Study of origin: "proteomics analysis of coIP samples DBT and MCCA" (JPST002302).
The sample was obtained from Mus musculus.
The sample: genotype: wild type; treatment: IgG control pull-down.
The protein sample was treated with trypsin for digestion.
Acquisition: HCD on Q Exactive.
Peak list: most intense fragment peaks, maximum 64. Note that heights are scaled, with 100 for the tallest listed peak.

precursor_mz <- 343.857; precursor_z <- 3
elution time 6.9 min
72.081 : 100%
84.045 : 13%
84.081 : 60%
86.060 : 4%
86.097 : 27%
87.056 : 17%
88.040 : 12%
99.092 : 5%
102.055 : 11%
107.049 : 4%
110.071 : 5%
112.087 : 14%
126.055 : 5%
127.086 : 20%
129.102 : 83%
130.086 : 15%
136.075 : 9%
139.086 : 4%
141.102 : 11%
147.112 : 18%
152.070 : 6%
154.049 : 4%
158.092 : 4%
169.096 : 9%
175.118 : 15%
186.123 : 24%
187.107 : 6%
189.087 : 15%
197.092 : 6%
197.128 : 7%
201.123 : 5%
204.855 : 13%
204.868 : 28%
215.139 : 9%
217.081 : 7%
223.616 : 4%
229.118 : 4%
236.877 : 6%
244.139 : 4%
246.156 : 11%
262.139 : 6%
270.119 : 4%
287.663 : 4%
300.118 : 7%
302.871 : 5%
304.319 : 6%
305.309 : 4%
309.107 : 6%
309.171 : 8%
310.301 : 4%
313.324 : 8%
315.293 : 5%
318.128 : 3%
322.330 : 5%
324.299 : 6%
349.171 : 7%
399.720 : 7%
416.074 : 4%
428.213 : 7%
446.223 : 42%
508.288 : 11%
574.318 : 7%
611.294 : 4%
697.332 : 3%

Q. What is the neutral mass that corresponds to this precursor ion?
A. Neutral mass: 1028.549 Da; formula: (m/z − 1.00728) × 3.

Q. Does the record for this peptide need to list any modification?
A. None to report.

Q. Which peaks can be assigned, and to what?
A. 147.11 is y1 +K, 262.14 is y2 +D, 349.17 is y3 +S, 446.22 is y4 +P, 223.62 is y4^2, 574.32 is y5 +K, 287.66 is y5^2, 129.10 is y1-H2O, 130.09 is y1-NH3, 428.21 is y4-H2O, 399.72 is y7-H2O^2, 197.09 is b2-NH3, 87.06 is a1, 186.12 is a2, 300.12 is int(PSD), 72.08 is imm V, 84.05 is imm E-H2O, 84.08 is imm K-NH3, 86.10 is imm L/I, 88.04 is imm D, 102.06 is imm E

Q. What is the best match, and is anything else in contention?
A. NVEIKPSDK (confident)

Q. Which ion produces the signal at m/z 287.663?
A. The peak at m/z 287.663 belongs to y5^2, i.e. the last 5 residues (KPSDK), charge 2+.